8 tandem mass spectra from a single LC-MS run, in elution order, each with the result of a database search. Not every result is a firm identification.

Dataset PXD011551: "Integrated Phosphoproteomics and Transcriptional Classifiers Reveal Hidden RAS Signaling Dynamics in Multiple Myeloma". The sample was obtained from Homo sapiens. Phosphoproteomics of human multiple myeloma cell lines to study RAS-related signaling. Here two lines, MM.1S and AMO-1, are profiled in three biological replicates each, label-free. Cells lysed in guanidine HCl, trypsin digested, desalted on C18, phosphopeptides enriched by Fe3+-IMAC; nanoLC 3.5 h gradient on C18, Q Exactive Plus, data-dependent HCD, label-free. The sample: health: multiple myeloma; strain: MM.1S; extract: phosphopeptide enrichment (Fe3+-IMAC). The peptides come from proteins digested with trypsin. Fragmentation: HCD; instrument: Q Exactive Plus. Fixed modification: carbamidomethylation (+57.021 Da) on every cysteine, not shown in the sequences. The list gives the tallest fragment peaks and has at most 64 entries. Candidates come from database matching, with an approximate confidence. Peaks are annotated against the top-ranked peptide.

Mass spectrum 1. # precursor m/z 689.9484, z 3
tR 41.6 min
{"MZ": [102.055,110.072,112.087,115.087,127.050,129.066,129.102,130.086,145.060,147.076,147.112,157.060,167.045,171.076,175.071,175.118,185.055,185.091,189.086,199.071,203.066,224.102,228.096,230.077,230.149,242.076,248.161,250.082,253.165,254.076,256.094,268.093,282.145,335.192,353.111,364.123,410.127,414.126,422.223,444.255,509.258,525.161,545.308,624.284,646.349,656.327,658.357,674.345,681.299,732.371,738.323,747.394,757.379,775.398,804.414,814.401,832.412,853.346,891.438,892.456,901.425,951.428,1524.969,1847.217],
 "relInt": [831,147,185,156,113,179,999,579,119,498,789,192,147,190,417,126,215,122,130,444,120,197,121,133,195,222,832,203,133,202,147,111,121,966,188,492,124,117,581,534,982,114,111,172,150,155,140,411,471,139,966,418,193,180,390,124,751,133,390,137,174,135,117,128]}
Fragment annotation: 147.112 (y1 +K) | 248.161 (y2 +T) | 335.192 (y3 +S) | 422.223 (y4 +S) | 509.258 (y5 +S) | 624.284 (y6 +D) | 681.299 (y7 +G) | 738.323 (y8 +G) | 853.346 (y9 +D) | 175.071 (b2 +SS) | 444.255 (b4 +LR) | 674.345 (b6 +ET) | 775.398 (b7 +T) | 832.412 (b8 +G) | 129.102 (y1-H2O) | 130.086 (y1-NH3) | 230.149 (y2-H2O) | 157.060 (b2-H2O) | 656.327 (b6-H2O) | 757.379 (b7-H2O) | 814.401 (b8-H2O) | 901.425 (b9-H3PO4) | 147.076 (a2) | 646.349 (a6) | 747.394 (a7) | 804.414 (a8) | 171.076 (internal ST-H2O) | 185.055 (internal SD-H2O) | 189.086 (internal ST) | 203.066 (internal SD) | 230.077 (internal DGG) | 102.055 (immonium E) | 112.087 (immonium R-NH3)
Candidate peptides: {"SSLRETTGS[Phospho]ESDGGDSSSTK": "50%", "SSLRETTGSES[Phospho]DGGDSSSTK": "45%"}
Localization is not certain.

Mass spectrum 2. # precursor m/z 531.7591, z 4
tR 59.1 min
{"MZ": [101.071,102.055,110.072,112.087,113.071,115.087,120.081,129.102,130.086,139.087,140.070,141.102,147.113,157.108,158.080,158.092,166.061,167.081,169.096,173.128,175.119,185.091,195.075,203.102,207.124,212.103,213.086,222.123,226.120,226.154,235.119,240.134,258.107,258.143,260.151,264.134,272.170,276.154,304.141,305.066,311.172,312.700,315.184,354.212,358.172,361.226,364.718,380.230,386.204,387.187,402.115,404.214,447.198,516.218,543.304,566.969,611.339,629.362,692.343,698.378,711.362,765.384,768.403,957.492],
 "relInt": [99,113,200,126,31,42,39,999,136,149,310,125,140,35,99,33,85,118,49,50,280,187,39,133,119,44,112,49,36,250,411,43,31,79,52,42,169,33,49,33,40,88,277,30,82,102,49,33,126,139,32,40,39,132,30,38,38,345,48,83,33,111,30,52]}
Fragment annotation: 147.113 (y1 +K) | 276.154 (y2 +E) | 404.214 (y3 +Q) | 629.362 (y5 +PK) | 315.184 (y5²⁺) | 364.718 (y6²⁺ +V) | 957.492 (y9 +GGD) | 543.304 (y10²⁺ +K) | 698.378 (y14²⁺) | 129.102 (y1-H2O) | 130.086 (y1-NH3) | 258.143 (y2-H2O) | 386.204 (y3-H2O) | 387.187 (y3-NH3) | 213.086 (b2-H2O) | 447.198 (b4-H2O) | 102.055 (a1) | 203.102 (a2) | 212.103 (internal PGG) | 311.172 (internal PGGV) | 354.212 (internal PKQ) | 358.172 (internal KGGD) | 402.115 (internal PHS[Phospho]) | 101.071 (immonium Q) | 110.072 (immonium H)
Candidate peptides: {"ETPHS[Phospho]PPGGVKGGDVPKQEK": "55%", "ET[Phospho]PHSPPGGVKGGDVPKQEK": "35%"}
Localization is not certain.

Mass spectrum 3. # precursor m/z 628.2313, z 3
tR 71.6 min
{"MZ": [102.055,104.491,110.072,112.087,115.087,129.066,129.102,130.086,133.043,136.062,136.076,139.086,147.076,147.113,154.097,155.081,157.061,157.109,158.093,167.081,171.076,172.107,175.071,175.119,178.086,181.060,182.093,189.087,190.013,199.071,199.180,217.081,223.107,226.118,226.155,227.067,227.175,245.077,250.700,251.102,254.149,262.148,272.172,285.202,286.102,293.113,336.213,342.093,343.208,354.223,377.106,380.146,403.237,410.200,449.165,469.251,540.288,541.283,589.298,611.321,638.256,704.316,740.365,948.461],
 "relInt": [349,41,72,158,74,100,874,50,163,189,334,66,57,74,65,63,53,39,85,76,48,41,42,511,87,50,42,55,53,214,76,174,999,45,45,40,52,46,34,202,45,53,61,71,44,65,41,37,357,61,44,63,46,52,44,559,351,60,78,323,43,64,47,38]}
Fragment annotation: 175.119 (y1 +R) | 343.208 (y3 +PA) | 172.107 (y3²⁺) | 638.256 (y6 +AGS[Phospho]) | 251.102 (b2 +SY) | 380.146 (b3 +E) | 157.109 (y1-H2O) | 158.093 (y1-NH3) | 469.251 (y5-H3PO4) | 540.288 (y6-H3PO4) | 611.321 (y7-H3PO4) | 740.365 (y8-H3PO4) | 449.165 (b4-H2O) | 223.107 (a2) | 129.066 (internal AG) | 147.076 (internal SS-CO) | 157.061 (internal SS-H2O) | 175.071 (internal SS) | 189.087 (internal ES-CO) | 199.071 (internal ES-H2O) | 217.081 (internal ES) | 227.067 (internal ED-H2O) | 245.077 (internal ED) | 293.113 (internal YE) | 102.055 (immonium E) | 112.087 (immonium R-NH3) | 133.043 (immonium C(cam)) | 136.076 (immonium Y)
Candidate peptides: {"SYESSEDCSEAAGS[Phospho]PAR": "99%"}
Molecular formula: C70H108N21O36PS
Theoretical neutral mass: 1881.6724 Da
Precursor mass error: -0.2 ppm
Backbone bonds with an ion: 5 of 16

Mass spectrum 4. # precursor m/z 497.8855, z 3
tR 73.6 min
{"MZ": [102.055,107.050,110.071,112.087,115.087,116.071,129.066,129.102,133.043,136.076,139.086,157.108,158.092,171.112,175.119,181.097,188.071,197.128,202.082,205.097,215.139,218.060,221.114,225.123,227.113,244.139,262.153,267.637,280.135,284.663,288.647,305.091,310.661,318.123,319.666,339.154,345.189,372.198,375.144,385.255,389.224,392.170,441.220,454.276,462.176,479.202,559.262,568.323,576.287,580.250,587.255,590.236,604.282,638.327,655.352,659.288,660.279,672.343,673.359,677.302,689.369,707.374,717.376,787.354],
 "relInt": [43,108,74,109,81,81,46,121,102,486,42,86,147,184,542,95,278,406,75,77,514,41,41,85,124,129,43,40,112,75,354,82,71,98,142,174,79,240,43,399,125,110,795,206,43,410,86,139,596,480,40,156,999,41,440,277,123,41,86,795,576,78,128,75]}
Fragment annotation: 175.119 (y1 +R) | 392.170 (y3 +GC) | 479.202 (y4 +S) | 580.250 (y5 +T) | 677.302 (y6 +P) | 339.154 (y6²⁺) | 244.139 (b2 +RS) | 372.198 (b3 +Q) | 157.108 (y1-H2O) | 158.092 (y1-NH3) | 318.123 (y2-NH3) | 375.144 (y3-NH3) | 462.176 (y4-NH3) | 659.288 (y6-H2O) | 660.279 (y6-NH3) | 227.113 (b2-NH3) | 441.220 (b4-H3PO4) | 221.114 (b4-H3PO4²⁺) | 604.282 (b5-H3PO4) | 218.060 (internal GC) | 305.091 (internal SGC) | 112.087 (immonium R-NH3) | 133.043 (immonium C(cam)) | 136.076 (immonium Y)
Candidate peptides: {"RSQS[Phospho]YIPTSGCR": "99%"}
Molecular formula: C57H95N20O23PS
Theoretical neutral mass: 1490.6337 Da
Precursor mass error: +0.6 ppm
Backbone bonds with an ion: 7 of 11

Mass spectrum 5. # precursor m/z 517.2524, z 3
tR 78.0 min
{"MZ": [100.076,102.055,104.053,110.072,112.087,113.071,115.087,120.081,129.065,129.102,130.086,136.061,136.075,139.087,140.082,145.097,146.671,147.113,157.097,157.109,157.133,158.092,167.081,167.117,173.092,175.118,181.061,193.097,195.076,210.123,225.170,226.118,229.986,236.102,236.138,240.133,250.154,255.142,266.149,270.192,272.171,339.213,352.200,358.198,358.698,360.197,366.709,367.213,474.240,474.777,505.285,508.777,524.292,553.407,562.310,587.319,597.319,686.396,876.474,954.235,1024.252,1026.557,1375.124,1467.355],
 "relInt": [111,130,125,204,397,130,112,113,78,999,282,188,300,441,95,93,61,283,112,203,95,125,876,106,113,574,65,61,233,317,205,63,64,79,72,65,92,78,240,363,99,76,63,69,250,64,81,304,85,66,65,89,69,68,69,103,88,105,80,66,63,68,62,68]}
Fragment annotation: 175.118 (y1 +R) | 360.197 (y3 +GQ) | 474.240 (y4 +N) | 587.319 (y5 +L) | 686.396 (y6 +V) | 1026.557 (y9 +PDK) | 562.310 (y10²⁺ +P) | 173.092 (b2 +AT) | 157.109 (y1-H2O) | 158.092 (y1-NH3) | 505.285 (y9-NH3²⁺) | 145.097 (a2) | 112.087 (immonium R-NH3)
Candidate peptides: {"ATSS[Phospho]PPDKVLNGQR": "60%", "ATS[Phospho]SPPDKVLNGQR": "25%"}
Localization is not certain.

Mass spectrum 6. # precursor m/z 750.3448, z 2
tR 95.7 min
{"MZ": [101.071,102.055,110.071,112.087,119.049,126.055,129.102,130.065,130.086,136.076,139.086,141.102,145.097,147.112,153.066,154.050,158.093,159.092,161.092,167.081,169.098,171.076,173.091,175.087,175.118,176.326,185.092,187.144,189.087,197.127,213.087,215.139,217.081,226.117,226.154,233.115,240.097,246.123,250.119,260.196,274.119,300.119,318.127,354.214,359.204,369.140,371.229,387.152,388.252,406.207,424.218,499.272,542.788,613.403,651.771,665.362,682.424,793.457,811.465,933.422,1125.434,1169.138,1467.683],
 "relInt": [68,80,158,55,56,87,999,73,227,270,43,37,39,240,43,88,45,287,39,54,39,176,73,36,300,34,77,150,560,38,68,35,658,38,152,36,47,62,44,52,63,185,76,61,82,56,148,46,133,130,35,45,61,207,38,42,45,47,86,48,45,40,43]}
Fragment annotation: 147.112 (y1 +K) | 260.196 (y2 +I) | 388.252 (y3 +Q) | 613.403 (y5 +PK) | 217.081 (b2 +SE) | 318.127 (b3 +T) | 129.102 (y1-H2O) | 130.086 (y1-NH3) | 371.229 (y3-NH3) | 682.424 (y6-H3PO4) | 811.465 (y7-H3PO4) | 499.272 (y8-H3PO4²⁺) | 542.788 (y9-H3PO4²⁺) | 300.119 (b3-H2O) | 387.152 (b4-H2O) | 189.087 (a2) | 226.154 (internal PK) | 246.123 (internal SW-CO) | 274.119 (internal SW) | 354.214 (internal PKQ) | 101.071 (immonium Q) | 102.055 (immonium E) | 159.092 (immonium W)
Candidate peptides: {"SETSWES[Phospho]PKQIK": "98%"}
Molecular formula: C62H99N16O25P
Theoretical neutral mass: 1498.6705 Da
Precursor mass error: +3.0 ppm
Backbone bonds with an ion: 6 of 11

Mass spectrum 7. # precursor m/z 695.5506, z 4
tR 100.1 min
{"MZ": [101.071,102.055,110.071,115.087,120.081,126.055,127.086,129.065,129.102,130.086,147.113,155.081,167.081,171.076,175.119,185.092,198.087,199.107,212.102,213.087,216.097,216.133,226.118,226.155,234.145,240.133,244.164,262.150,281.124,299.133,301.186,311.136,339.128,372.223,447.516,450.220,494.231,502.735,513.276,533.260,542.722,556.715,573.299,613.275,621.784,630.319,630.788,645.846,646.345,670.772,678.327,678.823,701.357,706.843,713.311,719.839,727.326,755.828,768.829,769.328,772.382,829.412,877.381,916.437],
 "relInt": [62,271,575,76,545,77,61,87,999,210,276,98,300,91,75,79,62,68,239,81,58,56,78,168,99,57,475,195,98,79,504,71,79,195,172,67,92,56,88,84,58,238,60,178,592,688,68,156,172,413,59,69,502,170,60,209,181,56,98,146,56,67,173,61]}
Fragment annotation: 147.113 (y1 +K) | 244.164 (y2 +P) | 301.186 (y3 +G) | 372.223 (y4 +A) | 573.299 (y6 +NS) | 630.319 (y7 +G) | 701.357 (y8 +A) | 772.382 (y9 +A) | 829.412 (y10 +G) | 916.437 (y11 +S) | 129.102 (y1-H2O) | 130.086 (y1-NH3) | 226.155 (y2-H2O) | 719.839 (y16-H2O²⁺) | 450.220 (b4-H3PO4) | 556.715 (b10-H3PO4²⁺) | 670.772 (b12-H3PO4²⁺) | 101.071 (internal GA-CO) | 127.086 (internal GP-CO) | 129.065 (internal GA) | 155.081 (internal GP) | 198.087 (internal SGA-H2O) | 199.107 (internal TP) | 212.102 (internal PN) | 216.097 (internal SGA) | 226.118 (internal AGP) | 281.124 (internal PNS-H2O) | 299.133 (internal PNS) | 102.055 (immonium E) | 110.071 (immonium H)
Candidate peptides: {"S[Phospho]RSHTS[Phospho]EGAHLDITPNSGAAGNSAGPK": "30%", "S[Phospho]RSHT[Phospho]SEGAHLDITPNSGAAGNSAGPK": "20%", "SRS[Phospho]HTS[Phospho]EGAHLDITPNSGAAGNSAGPK": "15%", "S[Phospho]RS[Phospho]HTSEGAHLDITPNSGAAGNSAGPK": "10%"}
Localization is not certain.

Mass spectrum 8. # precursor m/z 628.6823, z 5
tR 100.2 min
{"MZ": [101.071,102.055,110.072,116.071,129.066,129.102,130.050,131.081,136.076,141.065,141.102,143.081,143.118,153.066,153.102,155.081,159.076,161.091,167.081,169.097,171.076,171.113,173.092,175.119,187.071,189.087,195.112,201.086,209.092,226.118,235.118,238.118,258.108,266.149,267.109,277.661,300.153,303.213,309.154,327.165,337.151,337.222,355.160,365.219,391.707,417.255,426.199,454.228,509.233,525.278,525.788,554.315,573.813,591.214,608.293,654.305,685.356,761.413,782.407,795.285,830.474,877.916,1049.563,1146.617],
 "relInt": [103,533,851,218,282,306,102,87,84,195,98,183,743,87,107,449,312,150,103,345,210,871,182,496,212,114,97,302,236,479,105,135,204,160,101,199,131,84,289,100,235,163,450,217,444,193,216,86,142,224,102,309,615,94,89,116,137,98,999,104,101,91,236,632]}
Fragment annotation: 175.119 (y1 +R) | 303.213 (y2 +K) | 417.255 (y3 +N) | 554.315 (y4 +H) | 277.661 (y4²⁺) | 685.356 (y5 +M) | 782.407 (y6 +P) | 391.707 (y6²⁺) | 1049.563 (y9 +PAV) | 1146.617 (y10 +P) | 573.813 (y10²⁺) | 171.113 (b2 +VA) | 300.153 (b3 +E) | 454.228 (b5 +PG) | 654.305 (b7 +AE) | 877.916 (y16-H3PO4²⁺) | 153.102 (b2-H2O) | 143.118 (a2) | 101.071 (internal GA-CO) | 129.066 (internal GA) | 131.081 (internal TG-CO) | 141.065 (internal TG-H2O) | 141.102 (internal PA-CO) | 155.081 (internal PG) | 159.076 (internal TG) | 161.091 (internal TS-CO) | 169.097 (internal PA) | 171.076 (internal TS-H2O) | 173.092 (internal AT) | 187.071 (internal GE) | 189.087 (internal TS) | 195.112 (internal PP) | 201.086 (internal AE) | 226.118 (internal PGA) | 235.118 (internal HP) | 258.108 (internal GAE) | 266.149 (internal PPA) | 267.109 (internal EH) | 355.160 (internal AEPG) | 365.219 (internal PPAV) | 426.199 (internal PGAEA) | 608.293 (internal PMHNK) | 102.055 (immonium E) | 110.072 (immonium H)
Candidate peptides: {"VAEPGAEATSSTGEES[Phospho]GSEHPPAVPMHNKR": "45%", "VAEPGAEATSSTGEESGS[Phospho]EHPPAVPMHNKR": "20%", "VAEPGAEATSS[Phospho]TGEESGSEHPPAVPMHNKR": "5%", "VAEPGAEATS[Phospho]STGEESGSEHPPAVPMHNKR": "5%"}
Localization is not certain.